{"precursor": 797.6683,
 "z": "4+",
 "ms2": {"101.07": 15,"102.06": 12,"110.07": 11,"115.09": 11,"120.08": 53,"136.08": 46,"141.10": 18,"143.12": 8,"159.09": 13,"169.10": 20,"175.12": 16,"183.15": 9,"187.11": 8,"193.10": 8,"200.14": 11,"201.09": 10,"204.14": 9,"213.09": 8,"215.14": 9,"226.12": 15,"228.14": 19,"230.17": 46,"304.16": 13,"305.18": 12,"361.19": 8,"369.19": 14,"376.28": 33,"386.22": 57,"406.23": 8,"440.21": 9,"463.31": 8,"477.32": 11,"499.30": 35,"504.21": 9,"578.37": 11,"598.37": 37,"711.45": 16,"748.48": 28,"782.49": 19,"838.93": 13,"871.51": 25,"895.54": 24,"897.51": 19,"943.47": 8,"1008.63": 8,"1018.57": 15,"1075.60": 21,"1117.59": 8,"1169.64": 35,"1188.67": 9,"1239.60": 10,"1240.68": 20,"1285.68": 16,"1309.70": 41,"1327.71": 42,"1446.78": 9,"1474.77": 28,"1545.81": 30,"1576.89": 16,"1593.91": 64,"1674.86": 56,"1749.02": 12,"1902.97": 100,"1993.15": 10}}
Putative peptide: (tmt)-RGHNFTLNASFAEIDPAGYDALVIPGGR 99%
Mods: a TMT 6/10/11-plex tag on the N-terminus
Theoretical neutral mass: 3186.6413 Da
Mass error: +0.9 ppm
Intensity explained: 67%
From protein: DJ-1/PfpI family protein (thiJ, Q0KEM7)
Protein positions: 62-89
Taxon: Cupriavidus necator
Precursor neutral mass: 3186.644 Da
Order not shown by the fragments: R1-N8, I14-D15, P16-A17, G18-Y19, P25-G27
Matched peaks:
* 1902.97 = b15
* 386.22 = y4
* 1674.86 = b13
* 120.08 = F immonium
* 230.17 = tag ion
* 136.08 = Y immonium
* 1327.71 = b10
* 1309.70 = b10-H2O
* 598.37 = y6
* 499.30 = y5
* 1169.64 = b8
* 1545.81 = b12
* 1474.77 = b11
* 169.10 = int(PA)
* 1240.68 = b9
* 782.49 = y8
* 897.51 = y9
* 228.14 = int(LN)
* 141.10 = int(PA-CO)
* 711.45 = y7
* 175.12 = y1
* 1285.68 = y13
* 226.12 = int(PAG)
* 369.19 = y4-NH3
* 102.06 = E immonium
* 110.07 = H immonium
* 200.14 = int(LN-CO)
* 201.09 = int(AE)
* 1446.78 = a11
* 215.14 = int(TL)
* 504.21 = int(PAGYD)
* 943.47 = b15-NH3 2+
* 1117.59 = y11
* 213.09 = int(DP)

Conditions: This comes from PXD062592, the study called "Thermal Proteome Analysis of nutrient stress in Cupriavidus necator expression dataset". Sample species: Cupriavidus necator H16. Sample conditions: strain: H16; material: cells. Proteolytic enzyme: trypsin. Instrument | Q Exactive. These are deconvoluted peaks, so an ion of higher charge, the precursor included, can appear at its 1+ m/z.